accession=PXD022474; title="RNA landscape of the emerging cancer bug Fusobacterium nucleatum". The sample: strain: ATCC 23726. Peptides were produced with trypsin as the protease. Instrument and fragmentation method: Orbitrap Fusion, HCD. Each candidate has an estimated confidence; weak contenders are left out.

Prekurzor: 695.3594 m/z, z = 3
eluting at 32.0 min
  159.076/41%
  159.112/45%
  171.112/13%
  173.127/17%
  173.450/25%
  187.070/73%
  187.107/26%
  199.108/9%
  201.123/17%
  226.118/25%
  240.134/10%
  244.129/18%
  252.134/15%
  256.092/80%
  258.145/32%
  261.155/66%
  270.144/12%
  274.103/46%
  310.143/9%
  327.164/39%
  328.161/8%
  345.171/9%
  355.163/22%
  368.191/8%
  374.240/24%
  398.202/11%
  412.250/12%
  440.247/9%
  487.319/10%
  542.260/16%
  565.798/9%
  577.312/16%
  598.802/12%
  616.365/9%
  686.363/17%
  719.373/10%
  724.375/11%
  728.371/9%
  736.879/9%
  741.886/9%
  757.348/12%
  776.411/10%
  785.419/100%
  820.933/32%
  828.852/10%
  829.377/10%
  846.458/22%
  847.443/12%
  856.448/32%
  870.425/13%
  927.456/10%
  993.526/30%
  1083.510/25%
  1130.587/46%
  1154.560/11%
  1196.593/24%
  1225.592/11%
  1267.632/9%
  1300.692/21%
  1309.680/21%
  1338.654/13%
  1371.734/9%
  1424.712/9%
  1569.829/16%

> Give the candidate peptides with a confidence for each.
GESVAAPTAGLHFTEELLNK, probability 99%

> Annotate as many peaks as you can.
159.08 (a2) | 159.11 (internal-SV-CO) | 171.11 (internal-VA) | 187.07 (b2) | 187.11 (internal-SV) | 199.11 (internal-PT) | 240.13 (internal-AAP) | 244.13 (y2-NH3) | 252.13 (internal-APT-H2O) | 256.09 (b3-H2O) | 258.15 (internal-SVA) | 261.16 (y2) | 270.14 (internal-APT) | 274.10 (b3) | 327.16 (internal-PTAG) | 355.16 (b4-H2O) | 374.24 (y3) | 440.25 (internal-PTAGL) | 487.32 (y4) | 565.80 (y9^2+) | 577.31 (internal-PTAGLH) | 616.37 (y5) | 686.36 (y12^2+) | 728.37 (y6-NH3) | 736.88 (y13^2+) | 776.41 (y14-H2O^2+) | 785.42 (y14^2+) | 820.93 (y15^2+) | 846.46 (y7) | 847.44 (y16-H2O^2+) | 856.45 (y16^2+) | 993.53 (y8) | 1130.59 (y9) | 1300.69 (y11) | 1371.73 (y12) | 1569.83 (y14)

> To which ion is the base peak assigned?
It is y14^2+ at m/z 785.419: the last 14 residues (PTAGLHFTEELLNK), charge 2+.

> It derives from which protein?
S-adenosylmethionine:tRNA ribosyltransferase-isomerase (queA, Q8R620), residues 182 to 201.

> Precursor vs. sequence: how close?
Computed m/z 695.3601, giving -1.1 ppm error.

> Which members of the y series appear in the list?
y2, y3, y4, y5, y7, y8, y9, y11, y12, y13, y14, y15 and y16.